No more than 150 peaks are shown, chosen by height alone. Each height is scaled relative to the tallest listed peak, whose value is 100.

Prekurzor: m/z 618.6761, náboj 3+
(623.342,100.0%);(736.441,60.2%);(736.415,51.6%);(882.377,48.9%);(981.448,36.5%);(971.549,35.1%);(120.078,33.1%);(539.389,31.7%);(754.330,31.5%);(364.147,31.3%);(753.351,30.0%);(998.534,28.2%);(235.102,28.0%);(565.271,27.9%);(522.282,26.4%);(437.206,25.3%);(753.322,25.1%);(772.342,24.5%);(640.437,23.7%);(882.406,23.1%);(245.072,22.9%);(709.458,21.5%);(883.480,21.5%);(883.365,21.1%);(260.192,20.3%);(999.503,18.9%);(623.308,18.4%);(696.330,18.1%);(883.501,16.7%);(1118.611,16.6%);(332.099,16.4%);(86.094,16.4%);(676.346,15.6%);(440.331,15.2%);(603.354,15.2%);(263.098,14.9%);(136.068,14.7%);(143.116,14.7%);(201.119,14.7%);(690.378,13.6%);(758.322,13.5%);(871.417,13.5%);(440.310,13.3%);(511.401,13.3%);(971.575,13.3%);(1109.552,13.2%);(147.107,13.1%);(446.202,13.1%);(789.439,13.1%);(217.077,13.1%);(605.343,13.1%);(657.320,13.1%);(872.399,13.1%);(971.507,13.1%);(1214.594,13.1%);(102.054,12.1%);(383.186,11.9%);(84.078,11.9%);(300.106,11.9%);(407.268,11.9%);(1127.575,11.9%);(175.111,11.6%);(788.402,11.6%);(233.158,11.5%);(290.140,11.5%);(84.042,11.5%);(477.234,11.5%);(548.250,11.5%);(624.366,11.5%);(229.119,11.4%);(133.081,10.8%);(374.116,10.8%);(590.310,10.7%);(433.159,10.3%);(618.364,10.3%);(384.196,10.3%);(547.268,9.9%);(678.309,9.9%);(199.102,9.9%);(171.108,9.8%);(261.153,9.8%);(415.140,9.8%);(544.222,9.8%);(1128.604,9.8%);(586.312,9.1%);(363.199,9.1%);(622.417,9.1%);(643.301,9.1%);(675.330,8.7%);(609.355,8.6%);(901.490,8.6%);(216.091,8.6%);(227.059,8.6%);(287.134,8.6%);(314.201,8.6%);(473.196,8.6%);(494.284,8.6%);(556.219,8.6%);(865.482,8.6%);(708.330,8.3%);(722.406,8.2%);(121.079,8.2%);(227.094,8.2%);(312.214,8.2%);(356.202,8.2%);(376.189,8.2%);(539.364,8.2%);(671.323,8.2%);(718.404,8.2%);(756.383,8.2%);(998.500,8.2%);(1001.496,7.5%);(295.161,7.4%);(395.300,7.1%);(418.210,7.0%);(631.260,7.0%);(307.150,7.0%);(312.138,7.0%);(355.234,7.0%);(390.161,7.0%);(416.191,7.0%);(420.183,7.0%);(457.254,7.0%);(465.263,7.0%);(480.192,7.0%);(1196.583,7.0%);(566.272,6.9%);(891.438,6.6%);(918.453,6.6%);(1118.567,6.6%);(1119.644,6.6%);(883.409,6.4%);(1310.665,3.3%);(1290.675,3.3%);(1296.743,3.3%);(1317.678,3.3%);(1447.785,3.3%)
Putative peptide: KVVLVTSEDFLTDFLK
Estimated confidence: 99%
Mods: none | Calculated monoisotopic mass: 1853.0186 Da | Precursor error: -6.5 ppm | Intensity explained: 30% | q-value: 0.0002
Ions assigned: immonium L/I = 86.094 | immonium E = 102.054 | immonium F = 120.078 | y2 = 260.192 | b6-17(2+) = 312.214 | b7-18(2+) = 355.234 | int. DFL = 376.189 | y3 = 407.268 | int. TSED = 433.159 | b4 = 440.331 | int. DFLT = 477.234 | a5 = 511.401 | y4 = 522.282 | b5 = 539.389 | b6-18 = 622.417 | y5 = 623.342 | b6 = 640.437 | b7-18 = 709.458 | y6-18 = 718.404 | y6 = 736.415 | y7-18 = 865.482 | y7 = 883.501 | b9 = 971.549 | y8 = 998.534 | y9-18 = 1109.552 | b10 = 1118.611 | y9 = 1127.575 | y10-18 = 1196.583 | y10 = 1214.594 | b13 = 1447.785

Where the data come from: Sample conditions: organism: Helicobacter pylori. The digest was prepared with trypsin.